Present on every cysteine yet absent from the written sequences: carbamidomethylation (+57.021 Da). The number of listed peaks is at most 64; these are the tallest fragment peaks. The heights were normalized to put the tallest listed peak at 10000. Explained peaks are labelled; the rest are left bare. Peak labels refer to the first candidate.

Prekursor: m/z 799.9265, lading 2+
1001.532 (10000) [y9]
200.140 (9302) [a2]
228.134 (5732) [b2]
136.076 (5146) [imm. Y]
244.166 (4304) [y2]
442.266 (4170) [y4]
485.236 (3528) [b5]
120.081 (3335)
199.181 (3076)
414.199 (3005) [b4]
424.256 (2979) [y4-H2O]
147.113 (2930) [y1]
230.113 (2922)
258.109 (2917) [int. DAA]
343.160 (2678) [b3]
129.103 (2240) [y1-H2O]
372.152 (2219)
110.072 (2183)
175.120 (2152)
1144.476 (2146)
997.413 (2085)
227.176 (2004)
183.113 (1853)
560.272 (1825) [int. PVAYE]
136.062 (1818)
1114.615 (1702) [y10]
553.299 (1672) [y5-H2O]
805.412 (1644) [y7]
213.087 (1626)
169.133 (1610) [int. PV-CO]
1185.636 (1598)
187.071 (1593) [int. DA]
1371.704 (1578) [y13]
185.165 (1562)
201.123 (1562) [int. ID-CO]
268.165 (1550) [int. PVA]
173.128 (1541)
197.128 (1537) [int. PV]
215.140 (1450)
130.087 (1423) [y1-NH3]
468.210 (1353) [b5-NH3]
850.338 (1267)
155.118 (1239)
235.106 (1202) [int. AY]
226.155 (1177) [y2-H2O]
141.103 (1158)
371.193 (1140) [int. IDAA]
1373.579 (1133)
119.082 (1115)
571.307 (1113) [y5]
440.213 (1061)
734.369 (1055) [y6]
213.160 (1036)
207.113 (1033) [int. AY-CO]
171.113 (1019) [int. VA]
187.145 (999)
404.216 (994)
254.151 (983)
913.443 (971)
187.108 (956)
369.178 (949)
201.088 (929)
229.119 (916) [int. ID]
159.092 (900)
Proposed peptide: NIDAALPVAYEPTPK (prob. 99%)
Mods: none
Monoisotopic mass: 1597.8352 Da
Mass error: +2.0 ppm
Matched intensity: 64%
Bond coverage: 11 of 14
Source protein: Dolichyl-diphosphooligosaccharide--protein glycosyltransferase subunit 2 (ostd-1, P91390)
Position in protein: 148-162
Precursor neutral mass: 1597.838 Da
Cleavage: one end was not made by the enzyme
Order taken from the database: N1-I2, P7-V8, P12-T13

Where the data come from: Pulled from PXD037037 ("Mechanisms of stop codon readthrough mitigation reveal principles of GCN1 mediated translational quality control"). The study's record names Caenorhabditis elegans and Homo sapiens. The digesting enzyme was trypsin. Which instrument and fragmentation? Q Exactive HF and HCD.